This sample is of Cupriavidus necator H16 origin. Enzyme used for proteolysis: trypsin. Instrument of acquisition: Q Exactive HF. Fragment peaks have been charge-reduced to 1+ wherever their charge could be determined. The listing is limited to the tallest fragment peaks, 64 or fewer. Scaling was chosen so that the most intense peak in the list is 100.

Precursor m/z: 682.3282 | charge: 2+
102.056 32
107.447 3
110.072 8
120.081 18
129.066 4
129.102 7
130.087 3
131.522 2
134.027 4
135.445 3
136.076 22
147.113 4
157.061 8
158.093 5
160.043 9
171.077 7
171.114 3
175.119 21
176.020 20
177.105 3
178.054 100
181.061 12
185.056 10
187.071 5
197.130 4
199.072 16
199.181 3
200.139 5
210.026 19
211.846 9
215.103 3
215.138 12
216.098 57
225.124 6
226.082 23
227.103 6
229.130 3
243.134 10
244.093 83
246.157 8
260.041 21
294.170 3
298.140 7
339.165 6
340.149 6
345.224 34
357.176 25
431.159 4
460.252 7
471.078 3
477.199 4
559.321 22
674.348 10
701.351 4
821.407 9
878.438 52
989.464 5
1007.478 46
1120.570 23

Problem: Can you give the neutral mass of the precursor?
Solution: The calculation (m/z − 1.00728) × 2 returns 1362.642 Da.

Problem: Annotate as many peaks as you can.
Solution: [(175.119, "y1"), (246.157, "y2"), (345.224, "y3"), (460.252, "y4"), (559.321, "y5"), (674.348, "y6"), (878.438, "y8"), (1007.478, "y9"), (1120.570, "y10"), (244.093, "b2"), (357.176, "b3"), (158.093, "y1-NH3"), (229.130, "y2-NH3"), (989.464, "y9-H2O"), (226.082, "b2-H2O"), (339.165, "b3-H2O"), (340.149, "b3-NH3"), (216.098, "a2"), (171.114, "int VA"), (187.071, "int EG"), (215.103, "int DV"), (215.138, "int EL-CO"), (225.124, "int EL-H2O"), (243.134, "int EL"), (477.199, "int FDVD"), (102.056, "imm E"), (120.081, "imm F")]

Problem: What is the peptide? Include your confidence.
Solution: NELEGFDVDVAR (prob. 0.99)

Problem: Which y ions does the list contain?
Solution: y1, y2, y3, y4, y5, y6, y8, y9 and y10.

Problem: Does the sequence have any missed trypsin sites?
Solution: Missed sites: 0.

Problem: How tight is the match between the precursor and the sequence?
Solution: The computed m/z is 682.3281; the error is therefore +0.2 ppm.

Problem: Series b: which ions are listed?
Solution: b2 and b3.